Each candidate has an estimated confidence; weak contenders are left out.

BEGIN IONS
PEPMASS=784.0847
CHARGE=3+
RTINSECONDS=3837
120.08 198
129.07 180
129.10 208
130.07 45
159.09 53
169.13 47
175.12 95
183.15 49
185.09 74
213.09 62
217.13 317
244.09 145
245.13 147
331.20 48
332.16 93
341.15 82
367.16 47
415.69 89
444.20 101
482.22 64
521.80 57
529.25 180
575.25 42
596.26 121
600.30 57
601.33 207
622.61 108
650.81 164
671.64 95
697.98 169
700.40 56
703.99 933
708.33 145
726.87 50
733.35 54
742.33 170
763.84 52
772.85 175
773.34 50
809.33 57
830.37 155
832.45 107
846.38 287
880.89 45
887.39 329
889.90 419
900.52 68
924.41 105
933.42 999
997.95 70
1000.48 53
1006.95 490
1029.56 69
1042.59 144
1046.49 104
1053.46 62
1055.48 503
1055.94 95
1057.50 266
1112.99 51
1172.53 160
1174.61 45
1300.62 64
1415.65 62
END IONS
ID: [Gln->pyro-Glu]-QKVDQHLVDFKESLVPVTER
Match probability: 90%
Runners-up: none
Modified residues: cyclisation to pyroglutamate on the N-terminus
Precursor mass error: -0.3 ppm
Explained intensity: 7%
Cleavages seen: 5 of 19
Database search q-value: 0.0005
Neutral mass: 2349.232 Da
Order taken from the database: Q1-K11, S13-L14, P16-E19
Fragment assignments: 175.12 y1 | 601.33 y5 | 700.40 y6 | 900.52 y8 | 1029.56 y9 | 120.08 imm F
Likely co-fragmented peptide: GADPFSSFEDKDGLGPHNFC[Carbamidomethyl]R (3+), giving 129.07 b2 | 244.09 b3 | 341.15 b4 | 482.22 y3 | 575.25 b6 | 596.26 y4 | 830.37 y6 | 887.39 y7 | 1000.48 y8 | 1057.50 y9 | 1172.53 y10 | 1300.62 y11 | 1415.65 y12

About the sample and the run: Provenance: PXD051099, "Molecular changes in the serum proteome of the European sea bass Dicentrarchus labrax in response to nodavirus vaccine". Sample from Dicentrarchus labrax. Sample conditions: material: blood serum. Protease: trypsin. The instrument used was Orbitrap Exploris 480.